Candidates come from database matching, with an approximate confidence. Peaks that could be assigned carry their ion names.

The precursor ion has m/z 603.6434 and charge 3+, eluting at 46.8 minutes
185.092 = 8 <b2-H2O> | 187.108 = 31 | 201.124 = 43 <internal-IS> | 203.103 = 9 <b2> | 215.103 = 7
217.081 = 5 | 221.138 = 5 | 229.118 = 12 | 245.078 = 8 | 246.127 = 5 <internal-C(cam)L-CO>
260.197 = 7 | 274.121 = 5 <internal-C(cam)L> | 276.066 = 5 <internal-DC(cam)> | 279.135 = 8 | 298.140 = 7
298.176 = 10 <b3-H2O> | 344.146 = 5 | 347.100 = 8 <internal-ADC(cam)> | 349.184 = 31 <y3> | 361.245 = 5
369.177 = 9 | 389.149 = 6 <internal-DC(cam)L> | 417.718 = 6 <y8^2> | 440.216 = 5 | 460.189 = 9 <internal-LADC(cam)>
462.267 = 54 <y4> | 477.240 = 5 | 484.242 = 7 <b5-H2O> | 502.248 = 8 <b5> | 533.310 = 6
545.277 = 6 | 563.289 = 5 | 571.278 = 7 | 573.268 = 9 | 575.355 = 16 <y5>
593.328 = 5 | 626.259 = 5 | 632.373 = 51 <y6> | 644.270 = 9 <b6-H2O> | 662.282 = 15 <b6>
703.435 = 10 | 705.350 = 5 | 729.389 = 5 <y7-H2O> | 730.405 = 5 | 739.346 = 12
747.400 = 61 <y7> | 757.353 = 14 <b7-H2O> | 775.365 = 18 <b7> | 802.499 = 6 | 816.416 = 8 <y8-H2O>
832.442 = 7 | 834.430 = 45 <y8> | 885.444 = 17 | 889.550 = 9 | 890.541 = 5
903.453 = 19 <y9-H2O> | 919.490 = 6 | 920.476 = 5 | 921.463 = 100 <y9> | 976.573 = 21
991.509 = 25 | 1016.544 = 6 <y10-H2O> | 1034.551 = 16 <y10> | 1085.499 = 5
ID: TTLADC(cam)LISSN(deam)GIISSR
Est. probability: 0.99
Modifications: carbamidomethylation on C6 and deamidation on N11
Theoretical neutral mass: 1807.8986 Da
Backbone bonds with an ion: 11 of 16
Protein's organism: Homo sapiens
Measured neutral mass: 1807.908 Da

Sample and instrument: Species sampled: Homo sapiens. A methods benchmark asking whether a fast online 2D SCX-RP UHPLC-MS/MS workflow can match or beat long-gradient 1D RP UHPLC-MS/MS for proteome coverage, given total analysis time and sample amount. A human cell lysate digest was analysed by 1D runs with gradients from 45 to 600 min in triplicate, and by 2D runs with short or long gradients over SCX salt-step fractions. Sample details: run type: fraction series; material: cell lysate tryptic digest; method: 2D SCX-RP UHPLC-MS/MS, short gradients; fraction: SCX 5 mM salt step. Enzyme used for proteolysis: trypsin. Fragmentation used: HCD.